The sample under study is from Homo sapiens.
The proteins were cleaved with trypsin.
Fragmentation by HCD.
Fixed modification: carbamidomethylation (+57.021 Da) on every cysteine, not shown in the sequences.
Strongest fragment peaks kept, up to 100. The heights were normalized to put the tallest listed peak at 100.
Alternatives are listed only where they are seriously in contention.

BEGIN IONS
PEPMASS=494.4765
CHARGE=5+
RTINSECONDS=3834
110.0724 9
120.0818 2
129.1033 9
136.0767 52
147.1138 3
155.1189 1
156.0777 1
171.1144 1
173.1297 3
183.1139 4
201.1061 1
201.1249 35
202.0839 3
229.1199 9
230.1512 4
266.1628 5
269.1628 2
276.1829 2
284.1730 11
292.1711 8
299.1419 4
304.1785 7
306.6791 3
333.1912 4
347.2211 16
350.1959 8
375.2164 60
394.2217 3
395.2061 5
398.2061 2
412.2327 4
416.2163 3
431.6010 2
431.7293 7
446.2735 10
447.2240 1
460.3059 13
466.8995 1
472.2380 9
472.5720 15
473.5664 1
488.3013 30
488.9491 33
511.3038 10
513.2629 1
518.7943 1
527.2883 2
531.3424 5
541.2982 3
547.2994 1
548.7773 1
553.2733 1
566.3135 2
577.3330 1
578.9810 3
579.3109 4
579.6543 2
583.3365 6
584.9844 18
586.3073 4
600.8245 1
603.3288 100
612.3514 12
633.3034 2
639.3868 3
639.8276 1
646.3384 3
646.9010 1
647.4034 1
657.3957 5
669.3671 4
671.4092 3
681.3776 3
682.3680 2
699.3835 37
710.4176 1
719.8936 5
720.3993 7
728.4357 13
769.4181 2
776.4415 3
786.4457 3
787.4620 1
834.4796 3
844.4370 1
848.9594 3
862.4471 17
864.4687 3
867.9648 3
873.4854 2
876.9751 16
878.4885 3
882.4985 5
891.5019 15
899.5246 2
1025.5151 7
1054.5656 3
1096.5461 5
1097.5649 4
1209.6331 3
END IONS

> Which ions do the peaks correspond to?
147.1138: y1; 284.1730: y2; 412.2327: y3; 511.3038: y4; 612.3514: y5; 306.6791: y5++; 699.3835: y6; 350.1959: y6++; 862.4471: y7; 431.7293: y7++; 1025.5151: y8; 513.2629: y8++; 1096.5461: y9; 548.7773: y9++; 1209.6331: y10; 669.3671: y11++; 719.8936: y12++; 776.4415: y13++; 876.9751: y16++; 584.9844: y16+++; 304.1785: b2; 375.2164: b3; 488.3013: b4; 603.3288: b5; 566.3135: b11++; 129.1033: y1-H2O; 266.1628: y2-H2O; 394.2217: y3-H2O; 395.2061: y3-NH3; 681.3776: y6-H2O; 844.4370: y7-H2O; 867.9648: y16-H2O++; 586.3073: b5-NH3; 276.1829: a2; 347.2211: a3; 460.3059: a4; 171.1144: internal-IG; 173.1297: internal-SL-CO; 183.1139: internal-SL-H2O; 201.1249: internal-SL; 202.0839: internal-GGS; 229.1199: internal-ID; 230.1512: internal-TK; 416.2163: internal-STVQ; 447.2240: internal-FAID; 110.0724: imm. H; 120.0818: imm. F; 136.0767: imm. Y; 720.3993: y12++ isotope

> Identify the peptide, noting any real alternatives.
RFAIDIGGSLTKLAYYSTVQHK
ID confidence: almost certain
Other possibilities: none

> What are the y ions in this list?
y1, y2, y3, y4, y5, y6, y7, y8, y9, y10, y11, y12, y13 and y16.

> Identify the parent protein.
4'-phosphopantetheine phosphatase (PANK4, Q9NVE7), residues 36 to 57.

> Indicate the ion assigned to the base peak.
The m/z 603.3288 peak is b5, meaning the first 5 residues (RFAID), charge 1+.

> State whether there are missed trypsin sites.
2, on the C-terminal side of R1 and K12.